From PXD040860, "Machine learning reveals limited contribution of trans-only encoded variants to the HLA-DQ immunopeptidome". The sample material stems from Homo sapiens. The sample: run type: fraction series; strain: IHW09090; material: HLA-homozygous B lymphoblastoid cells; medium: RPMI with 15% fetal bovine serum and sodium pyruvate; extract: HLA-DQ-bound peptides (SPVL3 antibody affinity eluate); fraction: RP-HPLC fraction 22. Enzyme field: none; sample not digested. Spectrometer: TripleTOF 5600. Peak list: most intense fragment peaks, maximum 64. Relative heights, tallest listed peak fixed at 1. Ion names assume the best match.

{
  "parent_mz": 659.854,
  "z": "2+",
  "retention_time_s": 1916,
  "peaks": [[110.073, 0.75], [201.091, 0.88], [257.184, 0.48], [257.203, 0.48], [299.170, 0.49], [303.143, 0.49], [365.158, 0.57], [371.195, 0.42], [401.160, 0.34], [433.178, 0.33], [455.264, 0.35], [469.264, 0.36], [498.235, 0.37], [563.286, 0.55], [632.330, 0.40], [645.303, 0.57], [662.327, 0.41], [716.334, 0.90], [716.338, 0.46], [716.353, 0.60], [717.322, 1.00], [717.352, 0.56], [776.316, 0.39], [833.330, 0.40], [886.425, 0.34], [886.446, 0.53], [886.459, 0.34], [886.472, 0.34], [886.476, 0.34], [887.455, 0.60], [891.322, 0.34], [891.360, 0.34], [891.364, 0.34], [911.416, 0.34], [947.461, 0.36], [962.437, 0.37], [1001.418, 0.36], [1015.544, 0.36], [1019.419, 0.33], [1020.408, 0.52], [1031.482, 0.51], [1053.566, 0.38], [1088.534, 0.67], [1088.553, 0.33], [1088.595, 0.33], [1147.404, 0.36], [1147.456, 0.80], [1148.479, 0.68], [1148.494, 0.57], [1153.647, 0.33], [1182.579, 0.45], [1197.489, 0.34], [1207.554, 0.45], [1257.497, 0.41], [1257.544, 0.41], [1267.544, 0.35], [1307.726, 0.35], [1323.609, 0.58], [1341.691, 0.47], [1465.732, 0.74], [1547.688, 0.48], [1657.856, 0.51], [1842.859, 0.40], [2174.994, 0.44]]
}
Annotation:
m/z 201.091: b2 +EA
m/z 371.195: b4 +VA
m/z 662.327: b7 +YGA
m/z 1088.534: b12
Assignment: EAVAYGAAVQAGVL
Confidence in the match: uncertain
Neutral mass: 1317.693 Da